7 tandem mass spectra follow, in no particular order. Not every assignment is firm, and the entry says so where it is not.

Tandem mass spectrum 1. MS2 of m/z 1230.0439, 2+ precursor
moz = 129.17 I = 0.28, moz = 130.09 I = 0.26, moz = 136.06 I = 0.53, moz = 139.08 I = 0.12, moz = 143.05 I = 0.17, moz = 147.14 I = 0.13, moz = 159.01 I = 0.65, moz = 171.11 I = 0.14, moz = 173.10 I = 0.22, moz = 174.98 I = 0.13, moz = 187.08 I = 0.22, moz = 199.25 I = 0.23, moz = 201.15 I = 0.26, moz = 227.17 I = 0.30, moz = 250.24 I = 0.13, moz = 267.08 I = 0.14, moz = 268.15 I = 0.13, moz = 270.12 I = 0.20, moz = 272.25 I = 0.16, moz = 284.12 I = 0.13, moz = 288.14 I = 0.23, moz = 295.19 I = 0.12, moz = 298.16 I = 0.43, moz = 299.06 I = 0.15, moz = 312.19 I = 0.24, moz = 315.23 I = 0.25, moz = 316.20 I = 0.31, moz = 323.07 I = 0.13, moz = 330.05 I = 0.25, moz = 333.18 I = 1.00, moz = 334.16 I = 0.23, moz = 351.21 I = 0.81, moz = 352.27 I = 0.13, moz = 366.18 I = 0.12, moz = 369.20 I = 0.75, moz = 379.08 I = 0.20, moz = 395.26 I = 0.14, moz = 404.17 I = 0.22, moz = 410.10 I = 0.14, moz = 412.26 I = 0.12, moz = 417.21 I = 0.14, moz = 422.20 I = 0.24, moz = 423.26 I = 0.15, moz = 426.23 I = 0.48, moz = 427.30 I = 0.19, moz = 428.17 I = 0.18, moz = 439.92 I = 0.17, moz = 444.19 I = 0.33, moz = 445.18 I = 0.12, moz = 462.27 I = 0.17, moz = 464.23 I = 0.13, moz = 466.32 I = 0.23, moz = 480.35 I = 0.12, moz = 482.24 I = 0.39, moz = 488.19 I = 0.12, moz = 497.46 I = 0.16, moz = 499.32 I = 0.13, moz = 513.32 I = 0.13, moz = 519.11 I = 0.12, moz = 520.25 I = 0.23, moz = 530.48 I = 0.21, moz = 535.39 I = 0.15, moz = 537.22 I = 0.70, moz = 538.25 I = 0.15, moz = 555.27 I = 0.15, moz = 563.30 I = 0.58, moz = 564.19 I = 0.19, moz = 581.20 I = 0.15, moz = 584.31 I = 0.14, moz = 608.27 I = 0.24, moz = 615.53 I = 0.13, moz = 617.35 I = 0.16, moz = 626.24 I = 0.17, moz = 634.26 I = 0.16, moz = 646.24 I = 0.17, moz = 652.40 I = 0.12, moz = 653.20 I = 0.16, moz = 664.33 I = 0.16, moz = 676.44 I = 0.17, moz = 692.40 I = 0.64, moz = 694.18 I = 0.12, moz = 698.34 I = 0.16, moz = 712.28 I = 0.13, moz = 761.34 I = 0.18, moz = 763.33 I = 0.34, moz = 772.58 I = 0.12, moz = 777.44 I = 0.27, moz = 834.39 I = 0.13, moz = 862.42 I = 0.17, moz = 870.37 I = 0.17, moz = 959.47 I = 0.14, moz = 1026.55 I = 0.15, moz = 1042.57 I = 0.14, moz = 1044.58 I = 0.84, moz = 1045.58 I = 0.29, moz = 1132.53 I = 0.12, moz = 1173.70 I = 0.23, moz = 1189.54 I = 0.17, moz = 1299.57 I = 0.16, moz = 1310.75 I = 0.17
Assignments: 147.14 = y1 +K | 333.18 = y2 +W | 462.27 = y3 +E | 563.30 = y4 +T | 676.44 = y5 +I | 777.44 = y6 +T | 1044.58 = y9 +PGI | 1173.70 = y10 +E | 1310.75 = y11 +H | 199.25 = b2 +[-17.0265]-QS | 366.18 = b3 +S[+79.9663] | 653.20 = b6 +TAD | 129.17 = y1-H2O | 315.23 = y2-H2O | 316.20 = y2-NH3 | 1026.55 = y9-H2O | 369.20 = b4-H3PO4 | 520.25 = b5-H2O | 555.27 = b6-H3PO4 | 626.24 = b7-H3PO4 | 171.11 = a2 | 159.01 = W immonium | 564.19 = y4+i | 1045.58 = y9+i
Matches:
* [-17.0265]-QSS[+79.9663]TADAPEAQHEPGITITEWK - 0.75
* [-17.0265]-QS[+79.9663]STADAPEAQHEPGITITEWK - 0.20
* [-17.0265]-QSST[+79.9663]ADAPEAQHEPGITITEWK - 0.05
From protein: Phosphorylase b kinase regulatory subunit beta (Phkb, Q7TSH2)
Protein's organism: Mus musculus

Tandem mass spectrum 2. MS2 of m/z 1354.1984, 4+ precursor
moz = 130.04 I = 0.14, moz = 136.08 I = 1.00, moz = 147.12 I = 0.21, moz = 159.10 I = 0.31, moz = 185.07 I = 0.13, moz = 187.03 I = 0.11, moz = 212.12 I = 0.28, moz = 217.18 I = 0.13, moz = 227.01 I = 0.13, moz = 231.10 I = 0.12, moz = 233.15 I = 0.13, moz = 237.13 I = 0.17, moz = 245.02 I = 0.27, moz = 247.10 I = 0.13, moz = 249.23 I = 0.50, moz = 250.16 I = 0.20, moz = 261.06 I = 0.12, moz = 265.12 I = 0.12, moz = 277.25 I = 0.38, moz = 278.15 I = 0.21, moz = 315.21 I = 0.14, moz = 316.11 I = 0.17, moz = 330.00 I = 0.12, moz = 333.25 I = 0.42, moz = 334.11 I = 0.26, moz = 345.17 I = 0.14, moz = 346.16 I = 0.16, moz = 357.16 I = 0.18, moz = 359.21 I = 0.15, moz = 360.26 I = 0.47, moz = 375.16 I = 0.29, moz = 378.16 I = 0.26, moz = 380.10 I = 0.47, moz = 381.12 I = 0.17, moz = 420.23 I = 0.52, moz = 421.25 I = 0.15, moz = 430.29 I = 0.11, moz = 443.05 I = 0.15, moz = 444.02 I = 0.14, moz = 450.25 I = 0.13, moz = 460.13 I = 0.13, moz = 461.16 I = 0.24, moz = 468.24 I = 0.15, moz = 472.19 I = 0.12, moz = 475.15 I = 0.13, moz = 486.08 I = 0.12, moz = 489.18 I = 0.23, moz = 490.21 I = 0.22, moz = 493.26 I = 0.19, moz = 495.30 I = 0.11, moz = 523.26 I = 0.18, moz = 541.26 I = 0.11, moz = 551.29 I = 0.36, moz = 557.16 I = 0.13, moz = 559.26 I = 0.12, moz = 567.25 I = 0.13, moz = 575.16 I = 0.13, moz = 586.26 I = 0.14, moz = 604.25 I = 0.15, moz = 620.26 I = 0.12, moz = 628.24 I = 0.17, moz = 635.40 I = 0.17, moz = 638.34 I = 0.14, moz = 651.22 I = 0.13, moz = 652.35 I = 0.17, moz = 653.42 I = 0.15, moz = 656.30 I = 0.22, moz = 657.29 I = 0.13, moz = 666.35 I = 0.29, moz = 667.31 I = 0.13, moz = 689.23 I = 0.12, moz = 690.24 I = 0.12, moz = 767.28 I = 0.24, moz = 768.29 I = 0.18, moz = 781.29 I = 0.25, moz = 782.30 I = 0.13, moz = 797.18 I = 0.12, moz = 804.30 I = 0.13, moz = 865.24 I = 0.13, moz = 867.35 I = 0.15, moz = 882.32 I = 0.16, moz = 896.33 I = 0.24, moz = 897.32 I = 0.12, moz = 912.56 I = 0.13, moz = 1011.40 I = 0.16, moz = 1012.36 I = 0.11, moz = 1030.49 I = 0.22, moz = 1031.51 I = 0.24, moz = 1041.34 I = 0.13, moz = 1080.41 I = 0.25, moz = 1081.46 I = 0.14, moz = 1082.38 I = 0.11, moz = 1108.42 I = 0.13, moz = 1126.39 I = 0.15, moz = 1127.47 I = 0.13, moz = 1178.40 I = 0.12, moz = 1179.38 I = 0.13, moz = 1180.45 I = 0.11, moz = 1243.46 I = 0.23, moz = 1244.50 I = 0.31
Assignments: no ion series assigned
Matches: no confident match

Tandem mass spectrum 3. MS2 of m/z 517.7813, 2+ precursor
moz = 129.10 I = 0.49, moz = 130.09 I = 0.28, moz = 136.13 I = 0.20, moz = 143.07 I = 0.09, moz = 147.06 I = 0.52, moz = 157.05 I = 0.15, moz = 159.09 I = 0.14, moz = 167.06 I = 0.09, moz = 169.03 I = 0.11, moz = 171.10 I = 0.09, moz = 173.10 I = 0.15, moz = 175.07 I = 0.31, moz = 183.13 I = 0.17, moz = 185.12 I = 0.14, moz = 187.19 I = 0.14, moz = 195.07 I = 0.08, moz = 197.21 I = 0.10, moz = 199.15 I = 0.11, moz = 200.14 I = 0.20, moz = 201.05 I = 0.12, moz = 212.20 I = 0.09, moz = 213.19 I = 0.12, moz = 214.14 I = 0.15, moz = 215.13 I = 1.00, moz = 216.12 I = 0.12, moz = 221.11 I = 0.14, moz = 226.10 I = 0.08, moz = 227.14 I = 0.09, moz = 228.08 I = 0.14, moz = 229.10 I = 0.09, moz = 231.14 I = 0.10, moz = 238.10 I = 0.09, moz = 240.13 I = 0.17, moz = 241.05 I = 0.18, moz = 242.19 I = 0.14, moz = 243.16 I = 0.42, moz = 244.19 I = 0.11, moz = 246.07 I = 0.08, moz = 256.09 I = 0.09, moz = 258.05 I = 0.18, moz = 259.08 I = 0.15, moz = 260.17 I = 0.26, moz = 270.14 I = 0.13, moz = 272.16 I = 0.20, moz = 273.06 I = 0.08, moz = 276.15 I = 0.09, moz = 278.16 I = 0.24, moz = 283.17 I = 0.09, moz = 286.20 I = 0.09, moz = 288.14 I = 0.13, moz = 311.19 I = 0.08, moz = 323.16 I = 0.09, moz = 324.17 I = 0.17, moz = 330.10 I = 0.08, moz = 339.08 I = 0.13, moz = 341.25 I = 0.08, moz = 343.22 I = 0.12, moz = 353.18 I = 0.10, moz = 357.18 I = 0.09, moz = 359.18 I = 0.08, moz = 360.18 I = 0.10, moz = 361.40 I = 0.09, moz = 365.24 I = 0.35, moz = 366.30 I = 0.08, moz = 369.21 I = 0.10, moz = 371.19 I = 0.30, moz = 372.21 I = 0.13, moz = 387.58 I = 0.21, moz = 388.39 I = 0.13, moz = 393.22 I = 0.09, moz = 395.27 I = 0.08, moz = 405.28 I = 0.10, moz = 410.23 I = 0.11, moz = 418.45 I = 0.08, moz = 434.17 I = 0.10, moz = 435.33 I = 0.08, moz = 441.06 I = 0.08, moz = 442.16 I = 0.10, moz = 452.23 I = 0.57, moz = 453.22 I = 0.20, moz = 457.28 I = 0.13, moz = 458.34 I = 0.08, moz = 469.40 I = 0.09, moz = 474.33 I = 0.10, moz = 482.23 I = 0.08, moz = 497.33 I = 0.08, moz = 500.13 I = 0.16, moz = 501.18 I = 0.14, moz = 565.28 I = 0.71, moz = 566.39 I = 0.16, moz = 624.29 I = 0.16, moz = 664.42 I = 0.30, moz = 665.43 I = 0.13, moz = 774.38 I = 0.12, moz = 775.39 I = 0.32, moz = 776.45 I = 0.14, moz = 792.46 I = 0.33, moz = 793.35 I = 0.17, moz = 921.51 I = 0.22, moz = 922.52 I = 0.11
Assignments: 147.06 = y1 +K | 452.23 = y4 +ASM[+15.9949] | 565.28 = y5 +L | 792.46 = y7 +VQ | 921.51 = y8 +E | 243.16 = b2 +LE | 129.10 = y1-H2O | 276.15 = y2-H2O | 775.39 = y7-NH3 | 324.17 = b3-H2O | 215.13 = a2 | 566.39 = y5+i | 776.45 = y7-NH3+i | 793.35 = y7+i | 922.52 = y8+i
Matches:
* LEVQLASM[+15.9949]K - 0.65
* LEQVLASM[+15.9949]K - 0.35

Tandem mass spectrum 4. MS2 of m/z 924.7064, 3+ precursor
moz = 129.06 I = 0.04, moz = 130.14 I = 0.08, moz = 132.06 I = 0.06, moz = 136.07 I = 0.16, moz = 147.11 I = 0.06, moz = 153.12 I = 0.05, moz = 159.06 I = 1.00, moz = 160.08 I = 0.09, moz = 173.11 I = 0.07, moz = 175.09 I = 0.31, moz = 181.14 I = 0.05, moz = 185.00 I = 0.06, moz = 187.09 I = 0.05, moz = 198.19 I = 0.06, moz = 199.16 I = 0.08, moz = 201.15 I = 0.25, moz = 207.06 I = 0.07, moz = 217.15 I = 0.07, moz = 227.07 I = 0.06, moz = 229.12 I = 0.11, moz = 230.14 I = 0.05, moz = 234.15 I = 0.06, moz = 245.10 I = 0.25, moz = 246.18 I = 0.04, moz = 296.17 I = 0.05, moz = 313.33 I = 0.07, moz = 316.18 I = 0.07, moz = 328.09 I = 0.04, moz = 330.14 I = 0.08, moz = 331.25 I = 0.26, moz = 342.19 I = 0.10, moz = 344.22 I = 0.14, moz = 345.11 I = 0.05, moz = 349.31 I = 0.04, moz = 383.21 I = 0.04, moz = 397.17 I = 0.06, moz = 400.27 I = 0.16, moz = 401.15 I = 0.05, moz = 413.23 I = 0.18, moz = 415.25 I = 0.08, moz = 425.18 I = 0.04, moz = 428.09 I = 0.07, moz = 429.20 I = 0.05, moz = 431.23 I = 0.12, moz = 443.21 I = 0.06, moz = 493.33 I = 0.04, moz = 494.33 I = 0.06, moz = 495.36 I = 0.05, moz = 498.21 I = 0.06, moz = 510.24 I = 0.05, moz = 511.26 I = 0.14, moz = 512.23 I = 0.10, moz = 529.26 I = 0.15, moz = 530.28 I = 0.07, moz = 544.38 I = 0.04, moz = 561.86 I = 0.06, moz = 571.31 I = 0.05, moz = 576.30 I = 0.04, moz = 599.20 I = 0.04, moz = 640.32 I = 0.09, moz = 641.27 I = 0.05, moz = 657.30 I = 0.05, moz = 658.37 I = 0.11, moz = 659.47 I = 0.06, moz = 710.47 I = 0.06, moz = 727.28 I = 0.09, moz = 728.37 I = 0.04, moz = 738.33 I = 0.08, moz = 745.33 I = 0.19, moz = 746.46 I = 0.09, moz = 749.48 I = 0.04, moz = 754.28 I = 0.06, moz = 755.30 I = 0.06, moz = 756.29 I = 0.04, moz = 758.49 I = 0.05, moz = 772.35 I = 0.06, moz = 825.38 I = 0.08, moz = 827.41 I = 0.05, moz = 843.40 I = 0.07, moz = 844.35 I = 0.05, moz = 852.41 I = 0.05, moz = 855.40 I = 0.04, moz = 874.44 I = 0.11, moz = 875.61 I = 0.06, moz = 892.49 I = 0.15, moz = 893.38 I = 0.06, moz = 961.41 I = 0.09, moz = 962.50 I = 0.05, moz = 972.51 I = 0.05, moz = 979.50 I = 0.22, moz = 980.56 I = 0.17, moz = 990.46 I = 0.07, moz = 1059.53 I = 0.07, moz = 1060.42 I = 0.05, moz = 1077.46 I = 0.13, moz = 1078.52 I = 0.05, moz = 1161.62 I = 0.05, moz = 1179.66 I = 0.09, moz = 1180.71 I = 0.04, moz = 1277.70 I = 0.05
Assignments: 147.11 = y1 +K | 234.15 = y2 +S | 331.25 = y3 +P | 498.21 = y4 +S[+79.9663] | 843.40 = y7 +SEE | 990.46 = y8 +F | 1077.46 = y9 +S | 1277.70 = y11 +SL | 229.12 = b2 +DL | 415.25 = b3 +W | 758.49 = b6 +PM[+15.9949]V | 400.27 = y4-H3PO4 | 529.26 = y5-H3PO4 | 658.37 = y6-H3PO4 | 738.33 = y6-H2O | 745.33 = y7-H3PO4 | 979.50 = y9-H3PO4 | 397.17 = b3-H2O | 827.41 = b7-H3PO4 | 201.15 = a2 | 330.14 = b5^2 or y6-H3PO4^2 | 1179.66 = y20^2 or y11-H3PO4 | 159.06 = W immonium | 401.15 = y4-H3PO4+i | 530.28 = y5-H3PO4+i | 746.46 = y7-H3PO4+i | 980.56 = y9-H3PO4+i | 1078.52 = y9+i
Matches:
* DLWPM[+15.9949]VS[+79.9663]PEDTQSLSFSEES[+79.9663]PSK - 0.80
* DLWPM[+15.9949]VSPEDT[+79.9663]QSLSFSEES[+79.9663]PSK - 0.10
From protein: Microtubule-associated protein 1A (Map1a, Q9QYR6)
Protein's organism: Mus musculus

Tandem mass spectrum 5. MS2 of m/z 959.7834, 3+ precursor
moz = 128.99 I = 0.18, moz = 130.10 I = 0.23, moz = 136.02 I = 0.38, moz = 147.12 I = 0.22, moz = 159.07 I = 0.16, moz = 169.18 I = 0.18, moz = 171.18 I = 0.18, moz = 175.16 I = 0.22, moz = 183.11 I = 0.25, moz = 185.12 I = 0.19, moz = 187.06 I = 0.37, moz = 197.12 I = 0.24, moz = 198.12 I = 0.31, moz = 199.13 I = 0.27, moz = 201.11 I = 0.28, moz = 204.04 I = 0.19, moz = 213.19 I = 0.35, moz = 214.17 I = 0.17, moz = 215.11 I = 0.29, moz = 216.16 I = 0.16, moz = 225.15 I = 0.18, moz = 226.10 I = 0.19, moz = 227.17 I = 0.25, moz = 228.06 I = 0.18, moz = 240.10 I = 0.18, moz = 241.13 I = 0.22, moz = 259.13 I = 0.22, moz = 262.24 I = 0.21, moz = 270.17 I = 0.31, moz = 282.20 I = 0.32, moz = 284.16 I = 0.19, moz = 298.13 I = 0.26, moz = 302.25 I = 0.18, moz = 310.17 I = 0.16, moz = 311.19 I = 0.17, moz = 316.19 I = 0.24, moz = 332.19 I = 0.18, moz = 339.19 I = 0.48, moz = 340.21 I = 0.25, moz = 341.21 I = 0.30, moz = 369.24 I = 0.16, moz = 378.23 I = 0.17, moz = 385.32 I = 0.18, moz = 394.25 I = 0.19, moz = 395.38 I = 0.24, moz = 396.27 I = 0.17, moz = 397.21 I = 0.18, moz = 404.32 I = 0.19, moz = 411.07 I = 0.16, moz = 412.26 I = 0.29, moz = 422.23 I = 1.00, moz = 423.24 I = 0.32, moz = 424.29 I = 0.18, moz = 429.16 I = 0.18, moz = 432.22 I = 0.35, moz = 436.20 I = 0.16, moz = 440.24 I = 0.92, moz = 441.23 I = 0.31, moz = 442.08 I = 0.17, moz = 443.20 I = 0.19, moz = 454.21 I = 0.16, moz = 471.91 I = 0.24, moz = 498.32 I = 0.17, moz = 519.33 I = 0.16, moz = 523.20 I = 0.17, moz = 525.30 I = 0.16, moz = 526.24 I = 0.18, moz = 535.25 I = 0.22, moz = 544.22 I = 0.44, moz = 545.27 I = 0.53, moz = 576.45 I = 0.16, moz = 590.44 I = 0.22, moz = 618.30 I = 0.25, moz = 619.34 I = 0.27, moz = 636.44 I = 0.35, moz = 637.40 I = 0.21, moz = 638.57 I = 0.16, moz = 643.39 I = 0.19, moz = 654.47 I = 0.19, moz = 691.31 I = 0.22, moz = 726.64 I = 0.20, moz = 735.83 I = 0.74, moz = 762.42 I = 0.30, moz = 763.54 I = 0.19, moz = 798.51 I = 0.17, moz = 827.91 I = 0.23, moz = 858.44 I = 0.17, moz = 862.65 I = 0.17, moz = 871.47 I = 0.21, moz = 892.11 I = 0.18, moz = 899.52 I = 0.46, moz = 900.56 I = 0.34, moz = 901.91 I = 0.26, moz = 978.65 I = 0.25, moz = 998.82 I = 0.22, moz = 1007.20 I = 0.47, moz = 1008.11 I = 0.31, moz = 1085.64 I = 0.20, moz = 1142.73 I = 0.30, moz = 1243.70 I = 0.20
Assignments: 175.16 = y1 +R | 262.24 = y2 +S | 404.32 = y4 +AA | 590.44 = y6 +SV | 691.31 = y7 +T | 762.42 = y8 +A | 899.52 = y9 +H | 1085.64 = y11 +SV | 1142.73 = y12 +G | 1243.70 = y13 +T | 735.83 = y15^2 +PE | 225.15 = b2 +[-17.0265]-QL | 339.19 = b3 +N | 440.24 = b4 +T | 316.19 = y3-NH3 | 422.23 = b4-H2O | 197.12 = a2 | 311.19 = a3 | 412.26 = a4 | 525.30 = a5 | 1007.20 = y20-H3PO4^2 or y19^2 | 423.24 = b4-H2O+i | 441.23 = b4+i | 763.54 = y8+i | 900.56 = y9+i
Matches:
* [-17.0265]-QLNTITLPDFS[+79.9663]DPETGSVHATSVAASR - 0.95
Matched intensity: 34%
From protein: Tetratricopeptide repeat protein 7B (Ttc7b, E9Q6P5)
Protein's organism: Mus musculus

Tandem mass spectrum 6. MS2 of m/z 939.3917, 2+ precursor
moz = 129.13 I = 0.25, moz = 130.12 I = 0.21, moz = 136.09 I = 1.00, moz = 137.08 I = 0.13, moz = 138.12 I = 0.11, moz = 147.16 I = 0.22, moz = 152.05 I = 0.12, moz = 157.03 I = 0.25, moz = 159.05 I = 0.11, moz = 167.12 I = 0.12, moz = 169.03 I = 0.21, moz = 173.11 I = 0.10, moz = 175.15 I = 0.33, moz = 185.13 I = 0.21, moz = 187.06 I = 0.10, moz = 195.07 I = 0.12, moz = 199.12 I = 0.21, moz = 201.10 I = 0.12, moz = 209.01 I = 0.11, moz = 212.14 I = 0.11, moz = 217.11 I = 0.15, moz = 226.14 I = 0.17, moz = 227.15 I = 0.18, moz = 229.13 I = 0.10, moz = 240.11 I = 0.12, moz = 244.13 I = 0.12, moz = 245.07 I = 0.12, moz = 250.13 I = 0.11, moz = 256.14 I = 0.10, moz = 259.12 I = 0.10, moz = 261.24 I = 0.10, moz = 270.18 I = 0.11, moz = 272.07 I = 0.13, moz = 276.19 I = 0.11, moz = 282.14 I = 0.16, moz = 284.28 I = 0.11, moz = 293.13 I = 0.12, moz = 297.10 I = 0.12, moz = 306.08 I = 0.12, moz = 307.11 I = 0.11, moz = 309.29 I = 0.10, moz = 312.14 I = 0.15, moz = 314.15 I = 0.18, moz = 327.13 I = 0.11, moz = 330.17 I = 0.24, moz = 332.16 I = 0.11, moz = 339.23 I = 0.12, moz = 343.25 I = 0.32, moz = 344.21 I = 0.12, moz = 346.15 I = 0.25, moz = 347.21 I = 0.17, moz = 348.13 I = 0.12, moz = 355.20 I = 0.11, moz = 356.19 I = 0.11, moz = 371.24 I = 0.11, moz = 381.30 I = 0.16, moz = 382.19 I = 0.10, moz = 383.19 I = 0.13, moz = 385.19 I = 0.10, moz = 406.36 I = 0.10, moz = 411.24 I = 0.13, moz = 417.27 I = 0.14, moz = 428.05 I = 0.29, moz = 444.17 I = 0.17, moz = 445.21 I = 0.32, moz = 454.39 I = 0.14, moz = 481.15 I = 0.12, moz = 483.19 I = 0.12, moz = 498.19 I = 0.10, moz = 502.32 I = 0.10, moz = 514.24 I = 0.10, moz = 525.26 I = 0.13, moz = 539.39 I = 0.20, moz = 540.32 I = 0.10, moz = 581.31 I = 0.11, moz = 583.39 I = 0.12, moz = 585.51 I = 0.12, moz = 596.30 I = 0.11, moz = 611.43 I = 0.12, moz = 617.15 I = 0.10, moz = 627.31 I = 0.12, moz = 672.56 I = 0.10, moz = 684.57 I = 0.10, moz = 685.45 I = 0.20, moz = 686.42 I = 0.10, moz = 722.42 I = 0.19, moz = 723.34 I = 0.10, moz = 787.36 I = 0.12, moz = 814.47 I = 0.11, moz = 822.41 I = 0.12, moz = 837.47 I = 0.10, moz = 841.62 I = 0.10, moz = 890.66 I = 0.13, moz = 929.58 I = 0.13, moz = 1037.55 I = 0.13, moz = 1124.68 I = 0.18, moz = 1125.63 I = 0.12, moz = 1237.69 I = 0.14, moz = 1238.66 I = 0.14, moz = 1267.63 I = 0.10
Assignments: 175.15 = y1 +R | 343.25 = y3 +PA | 539.39 = y5 +PV | 444.17 = b3 +S[+79.9663]M[+15.9949]E | 722.42 = y8-H3PO4 | 837.47 = y9-H3PO4 | 1037.55 = y11-H3PO4 | 1124.68 = y12-H3PO4 | 1237.69 = y13-H3PO4 | 217.11 = b2-H3PO4 | 297.10 = b2-H2O | 346.15 = b3-H3PO4 | 445.21 = b4-H3PO4 | 525.26 = b4-H2O | 814.47 = a7 | 890.66 = prec-H3PO4^2 | 723.34 = y8-H3PO4+i | 1125.63 = y12-H3PO4+i | 1238.66 = y13-H3PO4+i
Matches:
* S[+79.9663]M[+15.9949]EVLSVTDGGS[+79.9663]PVPAR - 0.95
Matched intensity: 23%
From protein: Serine/threonine-protein kinase BRSK2 (Brsk2, Q69Z98)
Protein's organism: Mus musculus

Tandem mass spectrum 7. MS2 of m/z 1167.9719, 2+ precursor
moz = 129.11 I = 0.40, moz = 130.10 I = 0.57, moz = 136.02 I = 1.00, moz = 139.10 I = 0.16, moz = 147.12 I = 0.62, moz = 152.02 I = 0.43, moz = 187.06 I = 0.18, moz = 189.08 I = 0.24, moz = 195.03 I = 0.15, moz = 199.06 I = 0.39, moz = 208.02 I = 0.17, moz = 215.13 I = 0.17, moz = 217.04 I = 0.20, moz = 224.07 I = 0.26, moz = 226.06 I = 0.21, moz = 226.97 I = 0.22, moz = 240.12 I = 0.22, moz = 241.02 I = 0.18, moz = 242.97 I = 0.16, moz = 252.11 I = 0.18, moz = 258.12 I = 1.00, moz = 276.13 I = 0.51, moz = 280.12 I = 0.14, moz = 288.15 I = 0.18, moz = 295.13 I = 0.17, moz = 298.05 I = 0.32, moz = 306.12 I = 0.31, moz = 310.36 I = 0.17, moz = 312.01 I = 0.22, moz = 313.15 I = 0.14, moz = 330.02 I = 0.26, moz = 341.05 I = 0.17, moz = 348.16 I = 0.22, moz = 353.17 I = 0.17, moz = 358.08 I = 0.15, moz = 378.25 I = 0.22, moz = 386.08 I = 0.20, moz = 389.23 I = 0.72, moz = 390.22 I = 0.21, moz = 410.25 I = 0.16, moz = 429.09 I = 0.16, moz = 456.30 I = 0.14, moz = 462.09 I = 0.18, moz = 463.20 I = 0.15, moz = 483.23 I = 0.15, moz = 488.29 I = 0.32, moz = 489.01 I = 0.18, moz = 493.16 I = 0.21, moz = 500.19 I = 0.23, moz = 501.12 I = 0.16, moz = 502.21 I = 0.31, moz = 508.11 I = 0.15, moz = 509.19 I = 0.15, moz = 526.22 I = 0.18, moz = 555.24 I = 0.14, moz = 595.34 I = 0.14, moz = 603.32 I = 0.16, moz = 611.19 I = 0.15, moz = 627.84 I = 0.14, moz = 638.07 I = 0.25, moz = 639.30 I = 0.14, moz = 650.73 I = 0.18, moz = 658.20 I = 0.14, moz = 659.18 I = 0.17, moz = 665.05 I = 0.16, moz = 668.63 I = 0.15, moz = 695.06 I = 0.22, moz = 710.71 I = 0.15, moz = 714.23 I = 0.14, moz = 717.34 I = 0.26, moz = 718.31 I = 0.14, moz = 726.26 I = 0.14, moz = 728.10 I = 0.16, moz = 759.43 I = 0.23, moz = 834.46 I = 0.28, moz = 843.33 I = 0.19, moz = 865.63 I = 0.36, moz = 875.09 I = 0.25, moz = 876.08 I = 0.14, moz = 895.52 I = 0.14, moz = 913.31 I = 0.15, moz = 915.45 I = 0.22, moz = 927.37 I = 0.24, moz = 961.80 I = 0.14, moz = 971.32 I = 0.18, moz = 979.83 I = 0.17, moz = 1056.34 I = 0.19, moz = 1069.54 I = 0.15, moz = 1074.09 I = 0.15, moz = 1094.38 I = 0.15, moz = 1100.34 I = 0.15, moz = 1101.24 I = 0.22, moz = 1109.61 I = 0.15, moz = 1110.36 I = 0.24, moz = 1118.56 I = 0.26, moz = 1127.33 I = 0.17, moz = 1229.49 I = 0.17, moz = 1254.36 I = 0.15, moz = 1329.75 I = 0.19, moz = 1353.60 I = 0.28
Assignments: no ion series assigned
Matches: no peptide assigned

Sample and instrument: Species: Mus musculus. Data acquired on Orbitrap Fusion Lumos. Fragment m/z values are accurate only to about 0.5.